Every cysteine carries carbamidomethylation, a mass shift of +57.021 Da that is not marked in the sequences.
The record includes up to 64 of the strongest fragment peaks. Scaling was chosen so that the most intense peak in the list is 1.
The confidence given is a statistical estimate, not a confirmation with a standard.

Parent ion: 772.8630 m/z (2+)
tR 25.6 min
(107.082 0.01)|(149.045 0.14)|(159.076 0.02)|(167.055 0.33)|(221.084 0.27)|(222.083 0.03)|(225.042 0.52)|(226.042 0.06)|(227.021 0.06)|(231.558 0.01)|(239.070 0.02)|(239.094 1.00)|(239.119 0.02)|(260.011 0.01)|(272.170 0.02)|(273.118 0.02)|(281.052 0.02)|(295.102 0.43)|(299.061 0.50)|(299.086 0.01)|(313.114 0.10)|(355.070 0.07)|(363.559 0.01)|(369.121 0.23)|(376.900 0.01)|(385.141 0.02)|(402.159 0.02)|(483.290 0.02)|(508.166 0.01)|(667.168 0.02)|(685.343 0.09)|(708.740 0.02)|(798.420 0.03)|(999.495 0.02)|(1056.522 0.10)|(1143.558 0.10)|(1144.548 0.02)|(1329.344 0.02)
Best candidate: TGNESGSNLSDSGSVK[+6.0201]
Chance of being right: 0.90
Monoisotopic mass: 1543.7057 Da | Error: +3.7 ppm | Intensity explained: 10% | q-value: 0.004
Peak annotations:
ion	m/z
b2	159.076
b3	273.118
b4-NH3	385.141
b4	402.159
y5	483.290
y7	685.343
y8	798.420
y10	999.495
y11	1056.522
y12	1143.558

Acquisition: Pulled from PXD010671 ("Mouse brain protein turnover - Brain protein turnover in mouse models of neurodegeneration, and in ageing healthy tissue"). Species sampled: Mus musculus. Recorded for this sample: medium: heavy lysine (13C6-lysine) diet. Digestion was done with trypsin. The mass spectrometer used was Q Exactive, with HCD as the fragmentation method.